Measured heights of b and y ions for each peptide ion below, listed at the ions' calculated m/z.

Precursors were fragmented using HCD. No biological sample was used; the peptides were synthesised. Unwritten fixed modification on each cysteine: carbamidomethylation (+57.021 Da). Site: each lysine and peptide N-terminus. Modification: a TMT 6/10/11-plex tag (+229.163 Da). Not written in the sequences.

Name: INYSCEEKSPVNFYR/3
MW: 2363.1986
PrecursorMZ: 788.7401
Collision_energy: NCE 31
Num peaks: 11
175.119 100 y1
343.254 100 b1
620.361 100 b3
684.877 50 y9 2+
741.887 100 b8 2+
785.403 100 b9 2+
883.463 100 b11 2+
940.485 100 b12 2+
1011.483 100 y14 2+
1014.019 50 b13 2+
1095.551 100 b14 2+

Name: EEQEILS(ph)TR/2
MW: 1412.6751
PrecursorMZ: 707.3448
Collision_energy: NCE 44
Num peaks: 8
175.119 67 y1
276.167 28 y2
359.213 100 b1
488.255 50 b2
616.314 54 b3
745.357 91 b4
858.441 14 b5
971.525 3 b6

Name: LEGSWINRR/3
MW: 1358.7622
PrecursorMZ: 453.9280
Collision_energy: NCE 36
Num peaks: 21
166.114 6 y2 2+
175.119 97 y1
223.135 5 y3 2+
279.677 12 y4 2+
331.220 4 y2
343.254 33 b1
372.717 10 y5 2+
416.233 6 y6 2+
444.744 56 y7 2+
472.297 39 b2
509.265 23 y8 2+
529.318 51 b3
558.347 9 y4
593.333 20 b8 2+
616.350 100 b4
744.426 3 y5
802.430 30 b5
888.480 3 y7
915.514 4 b6
1017.522 3 y8
1029.557 4 b7

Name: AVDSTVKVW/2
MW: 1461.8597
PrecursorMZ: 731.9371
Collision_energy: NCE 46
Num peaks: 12
205.097 3 y1
301.207 73 b1
400.276 28 b2
515.303 100 b3
580.358 7 b7 2+
602.335 44 b4
661.423 15 y3
703.382 50 b5
802.451 20 b6
861.540 3 y5
948.572 5 y6
1063.599 2 y7

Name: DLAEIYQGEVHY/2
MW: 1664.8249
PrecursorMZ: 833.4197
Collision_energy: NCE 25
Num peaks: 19
319.140 100 y2
345.197 7 b1
418.208 20 y3
458.281 4 b2
529.318 7 b3
547.251 2 y4
604.273 8 y5
658.361 16 b4
732.331 4 y6
742.883 83 b11 2+
771.445 29 b5
895.394 5 y7
934.508 14 b6
1008.479 3 y8
1062.567 9 b7
1119.588 4 b8
1248.631 17 b9
1321.642 2 y11
1347.699 18 b10